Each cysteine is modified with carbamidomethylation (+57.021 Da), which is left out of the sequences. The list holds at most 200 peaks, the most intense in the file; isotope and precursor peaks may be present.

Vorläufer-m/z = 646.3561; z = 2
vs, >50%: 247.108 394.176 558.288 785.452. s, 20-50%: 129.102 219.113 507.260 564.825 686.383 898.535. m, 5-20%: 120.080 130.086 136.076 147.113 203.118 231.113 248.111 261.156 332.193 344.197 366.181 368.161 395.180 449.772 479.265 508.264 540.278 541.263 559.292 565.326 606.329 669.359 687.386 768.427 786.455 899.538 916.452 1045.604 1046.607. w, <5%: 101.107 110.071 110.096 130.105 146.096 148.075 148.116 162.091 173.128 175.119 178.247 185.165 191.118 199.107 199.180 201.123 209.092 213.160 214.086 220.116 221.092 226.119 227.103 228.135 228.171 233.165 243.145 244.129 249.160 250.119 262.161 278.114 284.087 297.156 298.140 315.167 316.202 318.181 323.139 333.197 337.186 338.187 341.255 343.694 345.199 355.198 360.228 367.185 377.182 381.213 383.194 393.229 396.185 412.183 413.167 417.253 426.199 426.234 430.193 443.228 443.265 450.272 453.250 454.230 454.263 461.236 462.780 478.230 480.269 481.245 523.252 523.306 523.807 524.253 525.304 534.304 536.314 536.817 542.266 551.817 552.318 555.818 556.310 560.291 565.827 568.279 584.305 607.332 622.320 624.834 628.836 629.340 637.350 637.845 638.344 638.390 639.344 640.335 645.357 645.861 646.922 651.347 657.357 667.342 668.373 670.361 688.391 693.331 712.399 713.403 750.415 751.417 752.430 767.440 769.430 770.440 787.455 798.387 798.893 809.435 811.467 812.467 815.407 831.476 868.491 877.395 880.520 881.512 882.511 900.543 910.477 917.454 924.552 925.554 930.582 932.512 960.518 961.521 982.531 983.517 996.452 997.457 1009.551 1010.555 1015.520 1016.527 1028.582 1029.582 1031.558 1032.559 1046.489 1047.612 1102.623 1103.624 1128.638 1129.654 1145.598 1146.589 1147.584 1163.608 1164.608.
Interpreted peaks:
y1 147.113
y2 261.156
y3 332.193
y4 461.236
y5 558.288
y6 686.383
y6++ 343.694
y7 785.452
y7++ 393.229
y8 898.535
y8++ 449.772
y9 1045.604
y9++ 523.306
y10 1102.623
y10++ 551.817
b2 247.108
b3 394.176
b4 507.260
b5 606.329
b7 831.476
b8 960.518
b9 1031.558
b10 1145.598
y1-H2O 129.102
y1-NH3 130.086
y2-H2O 243.145
y2-NH3 244.129
y3-NH3 315.167
y4-H2O 443.228
y5-H2O 540.278
y5-NH3 541.263
y6-H2O 668.373
y6-NH3 669.359
y7-H2O 767.440
y7-NH3 768.427
y8-H2O 880.520
y8-NH3 881.512
y9-NH3 1028.582
a1 162.091
a2 219.113
a3 366.181
a4 479.265
p-H2O++ 637.350
p-NH3++ 637.845
int(IV-CO) 185.165
int(PE-CO) 199.107
int(PE-H2O) 209.092
int(IV) 213.160
int(PE) 227.103
int(VK) 228.171
int(PEA) 298.140
int(GFI) 318.181
int(KPE-H2O) 337.186
int(IVK) 341.255
int(KPE) 355.198
int(FIV) 360.228
int(PEAN) 412.183
int(GFIV) 417.253
int(KPEA) 426.234
int(VKPE) 454.263
imm. K 101.107
imm. F 120.080
imm. Y 136.076
y1-H2O iso1 130.105
y1 iso1 148.116
a2 iso1 220.116
b2 iso1 248.111
y2 iso1 262.161
y3 iso1 333.197
a3 iso1 367.185
b3 iso1 395.180
b3 iso2 396.185
y8++ iso1 450.272
a4 iso1 480.269
b4 iso1 508.264
y9++ iso1 523.807
y5-NH3 iso1 542.266
y10++ iso1 552.318
y5 iso1 559.292
y5 iso2 560.291
b5 iso1 607.332
p-NH3++ iso1 638.344
y6-NH3 iso1 670.361
y6 iso1 687.386
y6 iso2 688.391
y7-NH3 iso1 769.430
y7-NH3 iso2 770.440
y7 iso1 786.455
y7 iso2 787.455
y8-NH3 iso1 882.511
y8 iso1 899.538
y8 iso2 900.543
b8 iso1 961.521
y9-NH3 iso1 1029.582
b9 iso1 1032.559
y9 iso1 1046.607
y9 iso2 1047.612
y10 iso1 1103.624
Proposed sequence: [Delta:H(2)C(2)]-YGFIVKPEANK
Estimated confidence: likely
Observed mass: 1290.698 Da

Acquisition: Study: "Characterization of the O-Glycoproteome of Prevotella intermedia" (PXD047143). The analysed material came from Prevotella intermedia ATCC 25611 = DSM 20706. Conditions of this sample: strain: ATCC 25611. Proteolysis: trypsin. Analysis was carried out on Orbitrap Fusion Lumos.